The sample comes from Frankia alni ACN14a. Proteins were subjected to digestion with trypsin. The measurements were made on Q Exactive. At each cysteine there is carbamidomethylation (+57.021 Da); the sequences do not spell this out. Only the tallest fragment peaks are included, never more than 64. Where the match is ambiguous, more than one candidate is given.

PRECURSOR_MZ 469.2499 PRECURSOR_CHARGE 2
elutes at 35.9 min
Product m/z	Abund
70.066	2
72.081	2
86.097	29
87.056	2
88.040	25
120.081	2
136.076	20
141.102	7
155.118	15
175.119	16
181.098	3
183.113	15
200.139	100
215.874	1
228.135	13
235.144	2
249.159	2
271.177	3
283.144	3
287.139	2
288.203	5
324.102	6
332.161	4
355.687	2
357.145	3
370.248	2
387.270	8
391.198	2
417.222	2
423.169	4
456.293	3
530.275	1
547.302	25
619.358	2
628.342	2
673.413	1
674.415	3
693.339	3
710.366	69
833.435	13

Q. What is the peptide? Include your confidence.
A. NIYCVIR
Assignment confidence: very strong, 99%

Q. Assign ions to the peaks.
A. 175.119 y1; 288.203 y2; 387.270 y3; 547.302 y4; 710.366 y5; 355.687 y5(2+); 228.135 b2; 391.198 b3; 271.177 y2-NH3; 370.248 y3-NH3; 530.275 y4-NH3; 693.339 y5-NH3; 87.056 a1; 200.139 a2; 324.102 internal-YC; 423.169 internal-YCV; 72.081 immonium V; 86.097 immonium L/I; 136.076 immonium Y

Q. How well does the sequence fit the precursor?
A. The calculated m/z comes out at 469.2498, for an error of +0.1 ppm.

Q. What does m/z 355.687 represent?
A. That peak, m/z 355.687, is y5(2+): the last 5 residues (YCVIR), charge 2+.

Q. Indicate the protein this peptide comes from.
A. Small ribosomal subunit protein uS10 (rpsJ, Q0RRS2), residues 47 to 53.

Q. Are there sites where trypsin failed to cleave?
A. No.